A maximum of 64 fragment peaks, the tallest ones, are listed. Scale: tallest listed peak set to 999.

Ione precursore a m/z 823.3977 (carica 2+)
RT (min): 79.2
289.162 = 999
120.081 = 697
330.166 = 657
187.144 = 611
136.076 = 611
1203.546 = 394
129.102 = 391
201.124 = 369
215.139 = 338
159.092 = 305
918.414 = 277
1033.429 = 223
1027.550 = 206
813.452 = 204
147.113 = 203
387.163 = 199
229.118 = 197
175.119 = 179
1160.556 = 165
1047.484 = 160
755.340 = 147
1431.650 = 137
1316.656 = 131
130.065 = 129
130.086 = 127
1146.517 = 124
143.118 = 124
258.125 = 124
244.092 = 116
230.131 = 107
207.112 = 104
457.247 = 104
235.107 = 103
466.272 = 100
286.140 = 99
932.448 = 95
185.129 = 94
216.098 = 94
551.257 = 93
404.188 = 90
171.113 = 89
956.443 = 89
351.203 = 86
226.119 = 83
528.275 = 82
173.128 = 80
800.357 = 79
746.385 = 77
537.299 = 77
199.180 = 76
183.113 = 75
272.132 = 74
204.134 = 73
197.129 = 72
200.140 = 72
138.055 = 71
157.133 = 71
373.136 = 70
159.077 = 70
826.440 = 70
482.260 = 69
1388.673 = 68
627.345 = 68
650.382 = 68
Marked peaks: 147.11 = y1 +K | 457.25 = y3 +YF | 528.28 = y4 +A | 746.39 = y6 +AF | 932.45 = y8 +AD | 1047.48 = y9 +D | 1160.56 = y10 +L | 1388.67 = y12 +EV | 258.13 = b2 +WA | 387.16 = b3 +E | 129.10 = y1-H2O | 130.09 = y1-NH3 | 230.13 = a2 | 373.14 = internal-DADA | 120.08 = immonium F | 136.08 = immonium Y | 159.09 = immonium W
Interpretation: WAEVLDADAFAYFK
Match confidence: 99%
Molecular formula: C80H108N16O22; Theoretical neutral mass: 1644.7824 Da; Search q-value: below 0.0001; Precursor neutral mass: 1644.781 Da; Order not shown by the fragments: W1-A2, A7-D8, A9-F10, Y12-F13

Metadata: The analysed material came from Maribacter sp. MAR_2009_72. Peptides were produced with trypsin as the protease. The instrument was Q Exactive HF, and the fragmentation method was HCD.